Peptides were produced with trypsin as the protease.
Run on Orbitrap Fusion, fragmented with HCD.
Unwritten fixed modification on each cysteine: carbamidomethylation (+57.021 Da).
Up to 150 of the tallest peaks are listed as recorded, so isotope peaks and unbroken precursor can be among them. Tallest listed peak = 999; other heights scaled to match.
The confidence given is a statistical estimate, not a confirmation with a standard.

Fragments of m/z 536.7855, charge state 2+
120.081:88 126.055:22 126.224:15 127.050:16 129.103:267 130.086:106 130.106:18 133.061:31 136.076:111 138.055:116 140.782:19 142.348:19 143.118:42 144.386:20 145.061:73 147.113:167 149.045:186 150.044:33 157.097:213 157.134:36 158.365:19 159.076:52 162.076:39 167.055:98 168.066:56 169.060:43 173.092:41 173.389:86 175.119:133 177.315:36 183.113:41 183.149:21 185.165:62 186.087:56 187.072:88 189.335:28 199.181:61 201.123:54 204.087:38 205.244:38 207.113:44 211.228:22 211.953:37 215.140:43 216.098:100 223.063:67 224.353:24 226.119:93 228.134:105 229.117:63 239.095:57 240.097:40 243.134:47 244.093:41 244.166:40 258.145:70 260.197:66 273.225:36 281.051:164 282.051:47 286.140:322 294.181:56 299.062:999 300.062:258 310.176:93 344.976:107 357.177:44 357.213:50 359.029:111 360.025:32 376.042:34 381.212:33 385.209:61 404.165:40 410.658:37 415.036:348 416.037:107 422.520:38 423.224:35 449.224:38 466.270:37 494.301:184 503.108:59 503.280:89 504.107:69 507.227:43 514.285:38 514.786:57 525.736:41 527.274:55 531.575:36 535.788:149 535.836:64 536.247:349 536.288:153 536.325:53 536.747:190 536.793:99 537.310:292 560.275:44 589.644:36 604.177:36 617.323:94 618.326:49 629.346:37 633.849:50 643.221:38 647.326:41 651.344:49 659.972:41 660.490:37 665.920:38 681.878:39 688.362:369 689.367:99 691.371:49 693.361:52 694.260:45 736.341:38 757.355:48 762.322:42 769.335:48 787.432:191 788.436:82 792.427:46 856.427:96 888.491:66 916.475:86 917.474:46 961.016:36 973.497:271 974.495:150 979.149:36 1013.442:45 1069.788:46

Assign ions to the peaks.
147.113: y1; 260.197: y2; 503.280: y4; 617.323: y5; 688.362: y6; 787.432: y7; 916.475: y8; 973.497: y9; 157.097: b2; 286.140: b3; 385.209: b4; 130.086: y1-NH3; 357.213: y3-NH3; 129.103: a2; 258.145: a3; 357.177: int ENL; 130.106: a2 13C; 618.326: y5 13C; 689.367: y6 13C; 788.436: y7 13C; 917.474: y8 13C; 974.495: y9 13C

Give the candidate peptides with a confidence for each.
VGEVANENLK [0.99]

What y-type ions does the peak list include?
y1, y2, y4, y5, y6, y7, y8 and y9.

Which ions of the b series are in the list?
b2, b3 and b4.

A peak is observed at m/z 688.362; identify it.
The peak at m/z 688.362 is y6: the last 6 residues (ANENLK), charge 1+.

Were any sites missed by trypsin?
Missed sites: 0.